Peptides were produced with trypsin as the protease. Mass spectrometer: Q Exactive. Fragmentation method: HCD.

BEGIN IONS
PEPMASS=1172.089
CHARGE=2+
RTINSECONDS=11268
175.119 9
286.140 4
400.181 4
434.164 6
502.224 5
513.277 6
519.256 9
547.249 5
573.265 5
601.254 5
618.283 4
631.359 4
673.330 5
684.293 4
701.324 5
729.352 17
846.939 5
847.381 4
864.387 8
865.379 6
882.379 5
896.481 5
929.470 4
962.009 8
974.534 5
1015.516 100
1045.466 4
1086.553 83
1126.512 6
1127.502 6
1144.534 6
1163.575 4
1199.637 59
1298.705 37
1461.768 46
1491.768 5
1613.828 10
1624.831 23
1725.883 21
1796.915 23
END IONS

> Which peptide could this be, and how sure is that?
FNDGIATYYVIAPSEASANLAR
Assignment confidence: 99%

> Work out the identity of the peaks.
y10+ (1015.516), y11+ (1086.553), y12+ (1199.637), y14+ (1461.768), y13+ (1298.705), y15+ (1624.831), y17+ (1796.915), y16+ (1725.883), a5+ (519.256), y1+ (175.119), b8-H2O+ (864.387), b8-NH3+ (865.379), b10-NH3+ (1127.502), b4+ (434.164), b10+ (1144.534), b10-H2O+ (1126.512), b5+ (547.249), b7-H2O+ (701.324), parent-NH3++ (1163.575), b9+ (1045.466), int NDGI (400.181), int DGI (286.140), b6+ (618.283)

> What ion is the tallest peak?
m/z 1015.516: y10+, the last 10 residues (PSEASANLAR), charge 1+.

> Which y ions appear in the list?
y1, y10, y11, y12, y13, y14, y15, y16 and y17.